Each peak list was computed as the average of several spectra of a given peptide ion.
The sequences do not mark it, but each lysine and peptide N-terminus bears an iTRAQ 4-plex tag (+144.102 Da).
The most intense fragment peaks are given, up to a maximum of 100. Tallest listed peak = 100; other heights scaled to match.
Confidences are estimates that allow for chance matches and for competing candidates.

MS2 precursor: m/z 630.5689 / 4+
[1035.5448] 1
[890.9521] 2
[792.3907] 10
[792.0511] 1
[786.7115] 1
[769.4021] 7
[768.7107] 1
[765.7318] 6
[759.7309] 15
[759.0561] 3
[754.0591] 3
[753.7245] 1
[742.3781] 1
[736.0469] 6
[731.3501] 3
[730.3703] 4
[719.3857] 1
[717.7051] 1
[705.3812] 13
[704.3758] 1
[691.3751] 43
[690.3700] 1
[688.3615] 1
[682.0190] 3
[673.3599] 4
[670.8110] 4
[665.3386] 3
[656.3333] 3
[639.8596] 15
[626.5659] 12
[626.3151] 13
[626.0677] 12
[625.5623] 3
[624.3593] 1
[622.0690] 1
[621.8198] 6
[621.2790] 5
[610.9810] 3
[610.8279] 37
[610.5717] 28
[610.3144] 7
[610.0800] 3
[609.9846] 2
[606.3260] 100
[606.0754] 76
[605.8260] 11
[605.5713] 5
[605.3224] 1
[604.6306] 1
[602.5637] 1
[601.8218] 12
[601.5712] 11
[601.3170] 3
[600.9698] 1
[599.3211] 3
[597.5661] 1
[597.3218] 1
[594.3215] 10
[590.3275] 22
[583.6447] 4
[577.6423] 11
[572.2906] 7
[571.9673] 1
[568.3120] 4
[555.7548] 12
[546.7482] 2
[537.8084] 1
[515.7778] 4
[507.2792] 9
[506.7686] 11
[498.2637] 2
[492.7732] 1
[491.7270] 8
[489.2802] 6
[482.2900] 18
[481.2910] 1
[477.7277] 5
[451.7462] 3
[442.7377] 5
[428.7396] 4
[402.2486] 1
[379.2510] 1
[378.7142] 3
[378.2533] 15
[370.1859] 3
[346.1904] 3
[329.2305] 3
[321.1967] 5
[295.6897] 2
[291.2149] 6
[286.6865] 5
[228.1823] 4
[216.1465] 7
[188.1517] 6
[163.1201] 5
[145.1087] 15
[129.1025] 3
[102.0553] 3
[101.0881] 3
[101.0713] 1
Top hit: ALSRS(ph)NEQMVSEKPSESK (0.80); else ALS(ph)RSNEQMVSEKPSESK (0.15)
These differ only in where the modification sits.
Source protein: Calpastatin (Cast, P51125)
Fragment assignments, assuming the first:
606.3260	prec-H3PO4++++ isotope
606.0754	prec-H3PO4++++
691.3751	y5
590.3275	y8++
482.2900	y6++
639.8596	y9++
145.1087	whole tag
626.3151	prec-NH3++++
705.3812	y10++
626.5659	prec-NH3++++ isotope
626.0677	prec-H2O++++
555.7548	b8++
506.7686	b8-H3PO4++
594.3215	y4
507.2792	b8-H3PO4++ isotope
491.7270	b7++
572.2906	b9-H3PO4++
216.1465	b1
291.2149	y1
188.1517	a1
621.8198	b10-H3PO4++
489.2802	y3-H2O
621.2790	b9++
442.7377	b7-H3PO4++
286.6865	b4++
321.1967	b5-H3PO4++
670.8110	b10++
673.3599	y5-H2O
346.1904	y5++
370.1859	b5++
102.0553	imm E
329.2305	b2
665.3386	b11-H3PO4++
890.9521	y13++
546.7482	b8-H2O++
101.0713	imm Q
402.2486	int EK
768.7107	y17+++
537.8084	y7-H2O++

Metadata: Organism: Mus musculus. Precursors were fragmented using HCD.